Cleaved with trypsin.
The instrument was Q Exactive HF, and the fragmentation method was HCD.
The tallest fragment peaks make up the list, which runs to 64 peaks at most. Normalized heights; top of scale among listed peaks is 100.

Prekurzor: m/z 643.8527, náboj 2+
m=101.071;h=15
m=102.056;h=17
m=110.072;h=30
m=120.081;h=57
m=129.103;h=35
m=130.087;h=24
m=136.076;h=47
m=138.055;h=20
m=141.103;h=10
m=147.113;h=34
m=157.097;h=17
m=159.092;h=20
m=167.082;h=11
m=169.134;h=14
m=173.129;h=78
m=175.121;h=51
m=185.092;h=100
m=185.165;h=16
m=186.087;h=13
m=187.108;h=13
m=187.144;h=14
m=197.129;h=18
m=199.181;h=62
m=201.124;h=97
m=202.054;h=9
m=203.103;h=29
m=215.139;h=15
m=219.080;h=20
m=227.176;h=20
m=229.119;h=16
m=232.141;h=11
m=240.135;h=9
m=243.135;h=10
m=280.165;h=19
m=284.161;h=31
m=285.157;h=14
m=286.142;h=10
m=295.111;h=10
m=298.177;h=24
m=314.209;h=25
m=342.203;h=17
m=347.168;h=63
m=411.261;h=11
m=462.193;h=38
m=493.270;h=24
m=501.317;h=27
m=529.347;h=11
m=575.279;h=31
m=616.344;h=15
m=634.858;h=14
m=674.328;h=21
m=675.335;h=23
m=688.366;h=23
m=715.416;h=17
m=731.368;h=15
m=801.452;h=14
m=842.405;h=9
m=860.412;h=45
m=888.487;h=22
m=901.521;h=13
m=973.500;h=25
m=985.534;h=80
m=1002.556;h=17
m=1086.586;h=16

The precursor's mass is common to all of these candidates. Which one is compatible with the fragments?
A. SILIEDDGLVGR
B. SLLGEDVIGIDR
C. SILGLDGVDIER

SILIEDDGLVGR, choice A. Count of matched b and y ions: 10 for A, 5 for B and 6 for C.

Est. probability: 99%
Interpreted peaks:
175.121	y1
232.141	y2
501.317	y5
616.344	y6
731.368	y7
860.412	y8
973.500	y9
1086.586	y10
201.124	b2
314.209	b3
842.405	y8-H2O
173.129	a2
634.858	precursor-H2O^2+
286.142	internal DGL
102.056	Imm-E